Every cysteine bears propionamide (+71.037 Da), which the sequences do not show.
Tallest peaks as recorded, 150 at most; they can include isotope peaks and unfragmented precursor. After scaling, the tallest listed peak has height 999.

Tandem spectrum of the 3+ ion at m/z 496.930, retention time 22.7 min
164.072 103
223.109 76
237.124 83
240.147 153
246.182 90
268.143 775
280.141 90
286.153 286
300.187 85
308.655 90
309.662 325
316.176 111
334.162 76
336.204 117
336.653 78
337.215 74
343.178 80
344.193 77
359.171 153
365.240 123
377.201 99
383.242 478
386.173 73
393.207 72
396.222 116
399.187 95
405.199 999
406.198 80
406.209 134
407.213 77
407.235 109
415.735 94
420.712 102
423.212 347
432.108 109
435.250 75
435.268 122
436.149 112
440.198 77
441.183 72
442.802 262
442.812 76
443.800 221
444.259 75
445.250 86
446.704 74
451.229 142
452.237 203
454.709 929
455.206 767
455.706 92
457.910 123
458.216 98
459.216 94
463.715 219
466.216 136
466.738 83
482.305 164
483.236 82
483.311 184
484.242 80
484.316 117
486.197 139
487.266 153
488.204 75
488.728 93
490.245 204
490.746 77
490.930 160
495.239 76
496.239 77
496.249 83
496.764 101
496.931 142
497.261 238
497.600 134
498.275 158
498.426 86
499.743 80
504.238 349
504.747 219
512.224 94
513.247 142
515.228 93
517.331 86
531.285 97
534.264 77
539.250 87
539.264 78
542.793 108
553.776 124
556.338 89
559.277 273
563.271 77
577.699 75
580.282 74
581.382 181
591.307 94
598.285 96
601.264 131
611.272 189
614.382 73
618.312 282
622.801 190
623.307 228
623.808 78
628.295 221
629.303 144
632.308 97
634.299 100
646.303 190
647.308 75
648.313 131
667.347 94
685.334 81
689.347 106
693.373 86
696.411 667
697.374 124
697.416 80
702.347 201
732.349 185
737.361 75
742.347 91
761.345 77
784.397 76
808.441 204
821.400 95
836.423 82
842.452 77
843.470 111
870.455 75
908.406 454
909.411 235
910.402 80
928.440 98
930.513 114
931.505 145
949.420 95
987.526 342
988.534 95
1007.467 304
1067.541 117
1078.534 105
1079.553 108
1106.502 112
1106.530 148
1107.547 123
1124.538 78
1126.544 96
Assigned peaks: 405.199 b3, 454.709 b8++, 268.143 b2, 455.206 b8++ 13C, 696.411 y6, 383.242 y3, 908.406 b8, 504.238 b9++, 987.526 y9, 1007.467 b9, 618.312 a6, 559.277 b5, 497.261 prec+++ 13C, 909.411 b8 13C, 628.295 b6-H2O, 646.303 b6, 581.382 y5, 482.305 y4, 490.930 prec-H2O+++, 240.147 a2, 1106.530 b10, 629.303 b6-H2O 13C, 496.931 prec+++, 451.229 internal DVVH, 497.600 prec+++ 13C2, 553.776 b10++, 336.204 internal VVH, 1067.541 y10-NH3, 930.513 y8, 843.470 y7, 542.793 y10++, 377.201 a3, 988.534 y9 13C, 455.706 b8++ 13C2, 246.182 y2, 280.141 b5++, 406.198 b3 13C, 697.416 y6 13C, 495.239 b9-H2O++, 647.308 b6 13C
Peptide call: [-18.0106]-ERHPGSFDVVHVK
Reliability: 60%
Runners-up: none close

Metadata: The biological source of the sample is Homo sapiens. Experimental condition: material: cerebral cortex; clinical group: chronic traumatic encephalopathy; extract: sarkosyl-insoluble fraction. enzyme=trypsin. The instrument was timsTOF Pro.